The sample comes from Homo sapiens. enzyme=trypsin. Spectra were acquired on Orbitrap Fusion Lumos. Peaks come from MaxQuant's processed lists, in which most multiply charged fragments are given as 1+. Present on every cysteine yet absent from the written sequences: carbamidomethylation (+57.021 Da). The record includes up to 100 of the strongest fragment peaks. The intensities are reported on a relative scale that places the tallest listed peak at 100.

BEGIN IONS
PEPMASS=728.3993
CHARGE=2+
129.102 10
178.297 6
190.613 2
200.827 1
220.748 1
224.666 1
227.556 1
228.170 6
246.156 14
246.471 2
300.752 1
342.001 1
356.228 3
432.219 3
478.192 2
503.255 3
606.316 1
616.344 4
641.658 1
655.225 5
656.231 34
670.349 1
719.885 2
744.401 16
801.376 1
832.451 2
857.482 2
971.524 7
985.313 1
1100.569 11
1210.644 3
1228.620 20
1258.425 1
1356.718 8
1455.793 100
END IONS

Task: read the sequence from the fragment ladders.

Precursor m/z 728.3993, charge 2+, neutral mass 1454.784 Da.

y series, read from the C-terminus, beginning at water plus a proton (19.018):
y2 246.156: +227.138 = a gap that may be A + R, or L/I + N, or Q + V (this step gives no order)
y? 432.219: +186.063 = a gap that may be W, or A + D, or E + G (this step gives no order)
y? 503.255: +71.036 = A
y? 616.344: +113.089 = L/I
y? 744.401: +128.057 = Q
y? 857.482: +113.081 = L/I
y? 971.524: +114.042 = N
y? 1100.569: +129.045 = E
y? 1228.620: +128.051 = Q
y? 1356.718: +128.098 = K
Gap between the last y ion and the whole peptide (MH+): 99.07 = V

Series: b; read from: N-terminus; start: a proton (1.007):
b2 228.170: +227.163 = a gap that may be K + V (this step gives no order)
b3 356.228: +128.058 = Q
b? 1210.644: +854.416 = an unread stretch
What remains between the final b ion and the whole peptide (MH+, less water)? 227.14 = a gap that may be A + R, or L/I + N, or Q + V (this step gives no order)

These singly charged ions give only part of the sequence: VKQENLQLA[186.063][227.138]. Mass does not tell L from I, so L stands for either.

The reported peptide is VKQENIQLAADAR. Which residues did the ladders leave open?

- AD: calculated 186.064, observed 186.063
- AR: calculated 227.138, observed 227.138
Total: 1454.784 Da calculated, 1454.784 Da from the precursor.

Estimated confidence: near certain, 99%
Ion assignments:
y2: 246.156
y4: 432.219
y5: 503.255
y6: 616.344
y7: 744.401
y8: 857.482
y9: 971.524
y10: 1100.569
y11: 1228.620
y12: 1356.718
b2: 228.170
b3: 356.228
b11: 1210.644
y12-NH3++: 670.349
parent-NH3++: 719.885
parent: 1455.793